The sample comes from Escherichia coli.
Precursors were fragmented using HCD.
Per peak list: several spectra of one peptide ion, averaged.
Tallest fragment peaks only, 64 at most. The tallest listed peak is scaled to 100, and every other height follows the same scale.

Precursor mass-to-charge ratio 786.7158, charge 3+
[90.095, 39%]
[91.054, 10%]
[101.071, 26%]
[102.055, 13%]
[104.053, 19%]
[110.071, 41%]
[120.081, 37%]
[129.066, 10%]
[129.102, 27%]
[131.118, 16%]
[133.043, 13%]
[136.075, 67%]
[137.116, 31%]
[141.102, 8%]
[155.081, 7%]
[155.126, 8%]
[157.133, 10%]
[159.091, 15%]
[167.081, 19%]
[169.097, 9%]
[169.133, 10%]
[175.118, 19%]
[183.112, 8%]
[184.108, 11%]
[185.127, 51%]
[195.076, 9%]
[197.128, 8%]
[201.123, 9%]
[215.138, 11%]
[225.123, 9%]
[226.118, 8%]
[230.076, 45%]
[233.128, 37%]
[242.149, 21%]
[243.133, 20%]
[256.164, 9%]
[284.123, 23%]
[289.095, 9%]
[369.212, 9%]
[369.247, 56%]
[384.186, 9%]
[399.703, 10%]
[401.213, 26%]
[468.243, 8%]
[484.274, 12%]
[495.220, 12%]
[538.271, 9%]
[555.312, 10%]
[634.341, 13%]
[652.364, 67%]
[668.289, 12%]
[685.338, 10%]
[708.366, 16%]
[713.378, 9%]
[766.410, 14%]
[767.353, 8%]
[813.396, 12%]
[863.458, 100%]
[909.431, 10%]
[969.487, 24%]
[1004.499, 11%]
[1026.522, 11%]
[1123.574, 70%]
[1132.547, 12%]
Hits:
1. LQK[Carbamidomethyl]NECQVM[Carbamidomethyl]PYPNPADIAR[Carbamidomethyl] (35%)
2. LQKNE[Carbamidomethyl]CQVM[Carbamidomethyl]PYPNPADIAR[Carbamidomethyl] (10%)
3. LQKNECQVM[Carbamidomethyl]PYPNPAD[Carbamidomethyl]IAR[Carbamidomethyl] (5%)
4. something unlisted (50%)
Too few site-determining ions to place the modification firmly.
Assignments (top candidate): 101.071: immonium Q, 102.055: immonium E, 104.053: immonium M, 136.075: immonium Y, 225.123: b2-NH3, 242.149: b2, 652.364: b5-H2O, 813.396: y7, 909.431: y15 2+